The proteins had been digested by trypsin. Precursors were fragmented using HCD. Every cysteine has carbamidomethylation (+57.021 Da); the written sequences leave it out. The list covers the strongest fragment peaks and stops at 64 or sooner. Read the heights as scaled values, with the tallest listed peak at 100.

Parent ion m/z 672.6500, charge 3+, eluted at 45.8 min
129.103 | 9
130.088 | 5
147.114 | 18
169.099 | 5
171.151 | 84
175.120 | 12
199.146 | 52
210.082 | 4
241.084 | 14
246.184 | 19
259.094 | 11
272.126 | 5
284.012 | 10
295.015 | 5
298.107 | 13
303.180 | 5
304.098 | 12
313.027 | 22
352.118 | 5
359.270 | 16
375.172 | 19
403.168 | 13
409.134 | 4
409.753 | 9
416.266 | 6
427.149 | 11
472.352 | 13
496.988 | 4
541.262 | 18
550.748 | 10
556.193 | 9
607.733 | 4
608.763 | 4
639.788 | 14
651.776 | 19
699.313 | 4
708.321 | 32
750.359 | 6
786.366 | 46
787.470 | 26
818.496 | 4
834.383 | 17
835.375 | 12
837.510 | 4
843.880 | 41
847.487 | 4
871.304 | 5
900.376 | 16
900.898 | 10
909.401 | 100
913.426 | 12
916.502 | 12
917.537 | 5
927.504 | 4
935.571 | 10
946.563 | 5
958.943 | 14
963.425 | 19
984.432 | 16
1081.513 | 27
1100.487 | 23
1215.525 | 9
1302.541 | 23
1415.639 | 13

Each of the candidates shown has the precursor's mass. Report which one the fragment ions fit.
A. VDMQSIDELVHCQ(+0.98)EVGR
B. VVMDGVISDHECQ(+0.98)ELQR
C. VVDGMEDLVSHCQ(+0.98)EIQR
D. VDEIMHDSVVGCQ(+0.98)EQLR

Answer: B
b and y ions with a match: 3 for A, 17 for B, 7 for C and 4 for D.

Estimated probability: 99%
Peak identities: [(171.151, "a2"), (175.120, "y1"), (199.146, "b2"), (241.084, "int. Q(+0.98)E-H2O"), (259.094, "int. Q(+0.98)E"), (272.126, "int. DGV"), (303.180, "y2"), (304.098, "int. MDG"), (403.168, "int. VMDG"), (416.266, "y3"), (550.748, "y8 2+"), (651.776, "y10 2+"), (699.313, "y11-H2O 2+"), (708.321, "y11 2+"), (786.366, "y13 2+"), (834.383, "y6"), (843.880, "y14 2+"), (909.401, "y15 2+"), (958.943, "y16 2+"), (963.425, "y7"), (1100.487, "y8"), (1215.525, "y9"), (1302.541, "y10"), (1415.639, "y11")]